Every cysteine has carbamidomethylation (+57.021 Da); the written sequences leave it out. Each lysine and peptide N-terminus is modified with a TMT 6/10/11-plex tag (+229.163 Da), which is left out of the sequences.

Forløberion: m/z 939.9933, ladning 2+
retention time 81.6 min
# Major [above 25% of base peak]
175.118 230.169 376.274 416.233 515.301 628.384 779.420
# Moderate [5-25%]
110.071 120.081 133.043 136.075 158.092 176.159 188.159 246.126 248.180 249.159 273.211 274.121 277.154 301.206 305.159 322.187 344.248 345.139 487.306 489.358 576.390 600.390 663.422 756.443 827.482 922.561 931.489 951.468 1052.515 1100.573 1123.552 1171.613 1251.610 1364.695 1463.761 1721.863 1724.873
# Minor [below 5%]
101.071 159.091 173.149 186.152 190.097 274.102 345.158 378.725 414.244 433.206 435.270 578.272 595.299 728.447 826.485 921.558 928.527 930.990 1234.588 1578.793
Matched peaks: imm Q = 101.071; imm F = 120.081; imm C(cam) = 133.043; y1-NH3 = 158.092; y1 = 175.118; cleaved tag = 230.169; int. IC-CO = 246.126; a1 = 273.211; int. TGD = 274.102; int. IC = 274.121; b1 = 301.206; y2-NH3 = 305.159; y2 = 322.187; int. ATGD = 345.139; int. AIC = 345.158; b2 = 416.233; y3 = 435.270; a3 = 487.306; b3 = 515.301; y4-NH3 = 578.272; y4 = 595.299; a4 = 600.390; b4 = 628.384; a5 = 728.447; b5 = 756.443; y6 = 779.420; b6 = 827.482; b7 = 928.527; p-H2O²⁺ = 930.990; p-NH3²⁺ = 931.489; y8 = 951.468; y9 = 1052.515; b9 = 1100.573; y10 = 1123.552; b10 = 1171.613; y11-NH3 = 1234.588; y11 = 1251.610; y12 = 1364.695; y13 = 1463.761; y14 = 1578.793
Leading candidate: ADVIQATGDAICIFR
Match probability: 99%
Chemical formula: C79[13C]4H136N21[15N]O25S; Calculated mass: 1877.9872 Da; Precursor mass error: -8.1 ppm; Matched intensity: 73%; Bonds covered: 13 of 14; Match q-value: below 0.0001; Species: Mus musculus; Observed mass: 1877.972 Da

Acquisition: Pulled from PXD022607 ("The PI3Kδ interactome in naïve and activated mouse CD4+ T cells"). The origin of the sample is Mus musculus. The sample: material: CD4+ T cell blasts; extract: streptavidin affinity purification; mixed: p110δ-AviTag vs control pull-down, unstimulated vs TCR-stimulated. The digestion used trypsin. Instrument: Q Exactive Plus (fragmentation by HCD).